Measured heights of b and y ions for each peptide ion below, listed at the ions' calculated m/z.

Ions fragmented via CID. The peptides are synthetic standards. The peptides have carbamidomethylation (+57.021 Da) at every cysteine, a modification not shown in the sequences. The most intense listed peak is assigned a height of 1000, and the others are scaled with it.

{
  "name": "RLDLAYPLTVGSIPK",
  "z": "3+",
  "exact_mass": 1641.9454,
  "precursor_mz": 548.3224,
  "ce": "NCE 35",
  "productMz": [193.113, 244.166, 270.192, 285.174, 300.689, 351.213, 357.250, 366.706, 385.219, 407.755, 415.232, 444.282, 456.282, 471.774, 498.303, 501.303, 522.298, 537.813, 569.341, 571.832, 600.343, 600.372, 629.874, 643.859, 687.387, 700.401, 701.419, 732.404, 743.929, 748.927, 814.503, 829.457, 911.556, 942.541, 1043.588, 1074.619, 1142.657, 1199.678, 1286.710, 1399.794],
  "rel_int": [1, 107, 1, 6, 8, 42, 22, 78, 4, 1, 208, 47, 1000, 140, 10, 299, 145, 64, 291, 29, 219, 219, 2, 53, 3, 84, 286, 694, 1, 26, 56, 1, 132, 39, 9, 3, 1, 1, 2, 1],
  "annotation": ["b3++", "y2", "b2", "b5++", "y6++", "y7++", "y3", "b6++", "b3", "y8++", "b7++", "y4", "y9++", "b8++", "b4", "y5", "b9++", "y10++", "b5", "b10++", "b11++", "y6", "y12++", "b12++", "y13++", "b13++", "y7", "b6", "y14++", "b14++", "y8", "b7", "y9", "b8", "b9", "y10", "b10", "b11", "b12", "b13"]
}

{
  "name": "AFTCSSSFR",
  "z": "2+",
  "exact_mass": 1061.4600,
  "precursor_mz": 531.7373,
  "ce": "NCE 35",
  "productMz": [175.119, 219.113, 292.145, 320.160, 322.187, 372.161, 409.219, 422.685, 480.191, 496.219, 496.251, 567.223, 583.283, 654.255, 741.287, 743.314, 844.362, 888.356, 991.430],
  "rel_int": [195, 272, 20, 239, 77, 71, 462, 1000, 275, 641, 641, 66, 513, 105, 51, 566, 818, 93, 4],
  "annotation": ["y1", "b2", "y5++", "b3", "y2", "y6++", "y3", "y7++", "b4", "y8++", "y4", "b5", "y5", "b6", "b7", "y6", "y7", "b8", "y8"]
}

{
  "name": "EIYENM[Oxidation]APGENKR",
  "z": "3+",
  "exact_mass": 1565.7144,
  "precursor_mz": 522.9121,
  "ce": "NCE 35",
  "productMz": [152.111, 175.119, 209.132, 243.134, 273.653, 302.164, 303.214, 350.690, 386.209, 406.197, 417.257, 459.727, 516.748, 535.240, 546.299, 581.269, 603.321, 649.283, 662.801, 700.374, 719.343, 771.411, 796.318, 867.355, 1021.430, 1032.489, 1150.472],
  "rel_int": [1, 6, 16, 33, 3, 18, 3, 314, 338, 5, 11, 187, 470, 2, 2, 852, 10, 1, 1000, 57, 3, 28, 2, 1, 1, 1, 1],
  "annotation": ["y2++", "y1", "y3++", "b2", "y4++", "y5++", "y2", "y6++", "y7++", "b3", "y3", "y8++", "y9++", "b4", "y4", "y10++", "y5", "b5", "y11++", "y6", "y12++", "y7", "b6", "b7", "b9", "y9", "b10"]
}

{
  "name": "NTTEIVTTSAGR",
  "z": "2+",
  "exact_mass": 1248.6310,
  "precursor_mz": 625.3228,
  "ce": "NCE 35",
  "productMz": [175.119, 216.098, 232.140, 303.178, 317.146, 390.210, 402.732, 446.188, 467.254, 491.257, 517.777, 559.272, 568.301, 592.305, 658.341, 691.373, 759.388, 804.457, 860.436, 933.500, 947.468, 1018.505, 1034.548, 1075.527, 1135.595],
  "rel_int": [1, 149, 98, 289, 42, 573, 10, 257, 12, 434, 109, 506, 65, 1000, 433, 901, 219, 530, 208, 334, 122, 39, 429, 54, 3],
  "annotation": ["y1", "b2", "y2", "y3", "b3", "y4", "y8++", "b4", "y9++", "y5", "y10++", "b5", "y11++", "y6", "b6", "y7", "b7", "y8", "b8", "y9", "b9", "b10", "y10", "b11", "y11"]
}

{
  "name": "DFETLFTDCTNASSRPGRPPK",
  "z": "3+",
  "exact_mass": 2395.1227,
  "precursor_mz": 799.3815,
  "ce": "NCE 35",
  "productMz": [244.166, 249.163, 263.103, 326.200, 341.218, 392.145, 404.251, 447.767, 491.283, 493.193, 497.319, 526.802, 554.341, 583.823, 606.277, 634.347, 651.394, 714.362, 753.345, 771.876, 807.495, 822.400, 854.393, 873.375, 894.527, 895.934, 921.902, 950.413, 952.476, 969.420, 981.559, 1003.000, 1028.463, 1052.596, 1067.521, 1076.990, 1129.451, 1166.639, 1230.498, 1267.687, 1344.541, 1415.578, 1502.610, 1745.744],
  "rel_int": [1, 2, 21, 4, 3, 26, 3, 8, 32, 41, 1, 18, 2, 31, 59, 36, 17, 110, 62, 229, 2, 493, 24, 1, 2, 1000, 3, 1, 226, 8, 3, 247, 9, 1, 108, 1, 9, 1, 1, 6, 2, 5, 1, 1],
  "annotation": ["y2", "y4++", "b2", "y6++", "y3", "b3", "y7++", "y8++", "y9++", "b4", "y4", "y10++", "y5", "y11++", "b5", "y12++", "y6", "y13++", "b6", "y14++", "y7", "y15++", "b7", "b15++", "y8", "y16++", "b16++", "b17++", "y17++", "b8", "y9", "y18++", "b18++", "y10", "y19++", "b19++", "b9", "y11", "b10", "y12", "b11", "b12", "b13", "b15"]
}

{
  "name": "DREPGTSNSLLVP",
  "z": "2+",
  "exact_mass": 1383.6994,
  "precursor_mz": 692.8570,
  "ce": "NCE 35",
  "productMz": [215.139, 272.135, 328.223, 372.170, 401.178, 429.191, 441.307, 498.231, 528.339, 529.249, 555.252, 585.791, 635.325, 635.344, 642.382, 729.414, 743.332, 830.462, 857.375, 887.483, 944.407, 984.536, 1057.491, 1113.579, 1170.575, 1269.643, 1269.680],
  "rel_int": [6, 3, 2, 1, 6, 2, 3, 2, 7, 4, 4, 39, 1000, 1000, 6, 6, 4, 8, 5, 4, 4, 7, 7, 2, 40, 73, 73],
  "annotation": ["y2", "b2", "y3", "b7++", "b3", "b8++", "y4", "b4", "y5", "b10++", "b5", "b11++", "b12++", "y12++", "y6", "y7", "b7", "y8", "b8", "y9", "b9", "y10", "b10", "y11", "b11", "b12", "y12"]
}

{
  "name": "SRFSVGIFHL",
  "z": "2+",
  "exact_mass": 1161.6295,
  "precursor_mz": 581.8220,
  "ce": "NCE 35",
  "productMz": [244.140, 269.161, 289.158, 343.205, 374.211, 391.209, 416.229, 447.745, 460.255, 478.241, 516.275, 529.313, 538.306, 577.309, 586.335, 634.331, 685.403, 747.415, 772.435, 894.483, 919.504, 1031.542],
  "rel_int": [27, 195, 3, 8, 10, 14, 163, 22, 68, 33, 1000, 26, 51, 3, 6, 32, 13, 303, 39, 712, 55, 42],
  "annotation": ["b2", "y2", "b5++", "y6++", "b7++", "b3", "y3", "b8++", "y8++", "b4", "b9++", "y4", "y9++", "b5", "y5", "b6", "y6", "b7", "y7", "b8", "y8", "b9"]
}

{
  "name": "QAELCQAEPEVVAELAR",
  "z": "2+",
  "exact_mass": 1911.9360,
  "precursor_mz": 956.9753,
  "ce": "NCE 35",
  "productMz": [329.146, 359.240, 442.230, 488.283, 559.320, 592.320, 602.260, 656.349, 658.388, 730.319, 736.364, 757.457, 792.906, 801.356, 857.427, 886.499, 892.946, 930.399, 983.552, 1027.451, 1112.595, 1156.494, 1183.632, 1255.562, 1311.690, 1354.631, 1425.668, 1471.721, 1554.710, 1584.805, 1667.795, 1713.848, 1738.832],
  "rel_int": [24, 35, 33, 35, 115, 1, 45, 2, 126, 35, 48, 41, 17, 66, 22, 14, 3, 237, 1000, 4, 353, 13, 249, 45, 148, 48, 17, 135, 20, 46, 14, 9, 14],
  "annotation": ["b3", "y3", "b4", "y4", "y5", "y11++", "b5", "y12++", "y6", "b6", "y13++", "y7", "y14++", "b7", "y15++", "y8", "y16++", "b8", "y9", "b9", "y10", "b10", "y11", "b11", "y12", "b12", "b13", "y13", "b14", "y14", "b15", "y15", "b16"]
}

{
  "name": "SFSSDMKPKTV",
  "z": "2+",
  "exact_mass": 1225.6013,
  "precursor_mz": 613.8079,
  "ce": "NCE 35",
  "productMz": [219.134, 235.108, 286.692, 322.140, 347.229, 352.212, 392.171, 409.172, 409.726, 444.282, 453.242, 496.758, 504.745, 524.199, 555.268, 570.292, 572.377, 655.239, 703.417, 783.334, 818.444, 880.387, 905.476, 992.508, 1008.482, 1109.530],
  "rel_int": [111, 229, 6, 119, 29, 29, 22, 57, 57, 438, 61, 1000, 83, 220, 726, 145, 312, 193, 413, 154, 215, 51, 191, 529, 512, 4],
  "annotation": ["y2", "b2", "y5++", "b3", "y3", "y6++", "b7++", "b4", "y7++", "y4", "y8++", "y9++", "b9++", "b5", "b10++", "y10++", "y5", "b6", "y6", "b7", "y7", "b8", "y8", "y9", "b9", "b10"]
}

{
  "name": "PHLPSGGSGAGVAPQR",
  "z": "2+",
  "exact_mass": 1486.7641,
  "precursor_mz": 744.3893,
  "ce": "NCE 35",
  "productMz": [235.119, 303.178, 348.203, 367.185, 378.212, 400.230, 431.214, 445.256, 450.238, 459.725, 471.267, 522.265, 532.288, 570.791, 589.309, 593.304, 627.333, 627.357, 646.331, 695.863, 698.394, 733.363, 755.416, 790.384, 842.448, 861.421, 899.469, 918.443, 956.491, 1017.511, 1043.523, 1088.548, 1140.576, 1185.601, 1253.660, 1313.660, 1390.719],
  "rel_int": [348, 1, 110, 1, 1, 46, 1, 2, 2, 1, 52, 4, 5, 24, 12, 1, 211, 211, 12, 69, 8, 10, 22, 4, 12, 15, 21, 3, 30, 57, 28, 63, 1000, 1, 160, 7, 1],
  "annotation": ["b2", "y2", "b3", "b8++", "y8++", "y3", "b10++", "b4", "y10++", "b11++", "y4", "y12++", "b5", "y13++", "b6", "b14++", "y14++", "y6", "b7", "y15++", "y7", "b8", "y8", "b9", "y9", "b10", "y10", "b11", "y11", "b12", "y12", "b13", "y13", "b14", "y14", "b15", "y15"]
}

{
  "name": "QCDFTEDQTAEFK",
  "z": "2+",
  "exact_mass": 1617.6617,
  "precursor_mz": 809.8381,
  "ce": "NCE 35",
  "productMz": [289.096, 294.181, 362.187, 404.123, 423.224, 484.222, 494.261, 551.192, 595.309, 608.280, 652.240, 665.794, 723.367, 781.282, 838.394, 896.309, 967.437, 1024.368, 1068.484, 1125.415, 1196.452, 1215.553, 1325.495, 1330.580, 1472.563, 1490.610],
  "rel_int": [46, 239, 2, 24, 194, 23, 243, 65, 340, 52, 52, 42, 302, 88, 823, 83, 752, 27, 1000, 27, 30, 224, 83, 216, 41, 8],
  "annotation": ["b2", "y2", "y6++", "b3", "y3", "y8++", "y4", "b4", "y5", "y10++", "b5", "y11++", "y6", "b6", "y7", "b7", "y8", "b8", "y9", "b9", "b10", "y10", "b11", "y11", "b12", "y12"]
}

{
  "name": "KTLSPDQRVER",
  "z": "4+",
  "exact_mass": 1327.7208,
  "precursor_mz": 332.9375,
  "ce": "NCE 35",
  "productMz": [115.579, 172.121, 175.119, 187.115, 215.637, 229.801, 230.150, 264.163, 268.144, 280.169, 300.495, 304.162, 309.507, 321.676, 342.529, 343.234, 344.198, 367.200, 400.883, 401.712, 403.230, 430.266, 450.238, 493.754, 513.291, 527.319, 559.331, 577.812, 600.820, 642.346],
  "rel_int": [2, 1, 13, 1, 131, 2, 11, 5, 3, 13, 1000, 17, 8, 48, 6, 129, 230, 3, 4, 177, 15, 188, 684, 16, 1, 1, 1, 1, 1, 1],
  "annotation": ["b2++", "b3++", "y1", "y4+++", "b4++", "y5+++", "b2", "b5++", "y6+++", "y4++", "y7+++", "y2", "b8+++", "b6++", "b9+++", "b3", "y5++", "y9+++", "y10+++", "y6++", "y3", "b4", "y7++", "y8++", "b9++", "b5", "y4", "b10++", "y10++", "b6"]
}

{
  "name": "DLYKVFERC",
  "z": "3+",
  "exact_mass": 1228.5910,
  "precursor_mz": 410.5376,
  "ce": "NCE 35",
  "productMz": [168.078, 179.048, 229.118, 232.600, 260.642, 306.134, 310.176, 335.150, 355.668, 383.710, 392.182, 419.716, 448.232, 464.192, 501.247, 520.277, 526.282, 557.789, 611.261, 619.345, 710.329, 766.413, 895.456],
  "rel_int": [1, 3, 78, 2, 1, 27, 1, 8, 2, 4, 6, 33, 1, 28, 1000, 3, 4, 5, 16, 6, 9, 1, 1],
  "annotation": ["y2++", "y1", "b2", "y3++", "b4++", "y4++", "b5++", "y2", "y5++", "b6++", "b3", "y6++", "b7++", "y3", "y7++", "b4", "b8++", "y8++", "y4", "b5", "y5", "b6", "b7"]
}

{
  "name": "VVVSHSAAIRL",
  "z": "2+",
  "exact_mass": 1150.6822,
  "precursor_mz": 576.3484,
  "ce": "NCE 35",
  "productMz": [199.144, 288.203, 298.213, 305.171, 376.208, 384.230, 385.245, 401.287, 427.746, 472.324, 477.280, 510.801, 522.303, 526.814, 543.361, 609.336, 630.393, 680.373, 751.410, 767.452, 854.484, 864.494, 953.553],
  "rel_int": [107, 108, 50, 1, 5, 238, 29, 63, 322, 98, 1000, 275, 91, 207, 217, 77, 528, 41, 46, 266, 415, 110, 286],
  "annotation": ["b2", "y2", "b3", "b6++", "b8++", "y7++", "b4", "y3", "y8++", "y4", "y9++", "b10++", "b5", "y10++", "y5", "b6", "y6", "b7", "b8", "y7", "y8", "b9", "y9"]
}